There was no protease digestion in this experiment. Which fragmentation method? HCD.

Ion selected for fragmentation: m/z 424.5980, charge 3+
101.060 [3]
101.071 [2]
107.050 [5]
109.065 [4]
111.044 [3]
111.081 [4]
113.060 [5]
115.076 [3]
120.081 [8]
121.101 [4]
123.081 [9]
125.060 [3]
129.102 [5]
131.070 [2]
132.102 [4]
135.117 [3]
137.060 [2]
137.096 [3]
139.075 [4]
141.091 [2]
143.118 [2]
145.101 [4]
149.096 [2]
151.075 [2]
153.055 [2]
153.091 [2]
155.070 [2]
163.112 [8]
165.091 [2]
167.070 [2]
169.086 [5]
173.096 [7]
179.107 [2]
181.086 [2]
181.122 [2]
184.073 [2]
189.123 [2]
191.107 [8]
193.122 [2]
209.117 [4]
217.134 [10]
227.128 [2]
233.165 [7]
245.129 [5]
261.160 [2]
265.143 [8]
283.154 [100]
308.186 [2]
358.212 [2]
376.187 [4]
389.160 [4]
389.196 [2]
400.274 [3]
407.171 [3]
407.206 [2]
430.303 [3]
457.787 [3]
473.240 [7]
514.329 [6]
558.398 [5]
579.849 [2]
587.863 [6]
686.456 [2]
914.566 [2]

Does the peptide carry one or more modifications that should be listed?
No modifications to list.

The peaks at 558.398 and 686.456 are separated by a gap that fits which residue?
The spacing of 128.058 matches glutamine (Q), whose residue mass is 128.059.

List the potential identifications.
PFLDIQKKLGI, 99%

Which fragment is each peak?
imm. Q = 101.071, imm. F = 120.081, y1 = 132.102, y2 = 189.123, a2 = 217.134, b2 = 245.129, b3 = 358.212, internal FLD = 376.187, y7++ = 400.274, y4 = 430.303, y8++ = 457.787, b4 = 473.240, y9++ = 514.329, y5 = 558.398, y10++ = 587.863, y6 = 686.456, y8 = 914.566

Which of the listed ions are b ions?
b2, b3 and b4.

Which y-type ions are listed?
y1, y2, y4, y5, y6, y7, y8, y9 and y10.

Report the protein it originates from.
NADH dehydrogenase [ubiquinone] iron-sulfur protein 5 (Ndufs5, Q99LY9), residues 2 to 12.

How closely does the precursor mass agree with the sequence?
The theoretical m/z is 424.5956, which gives an error of +5.7 ppm.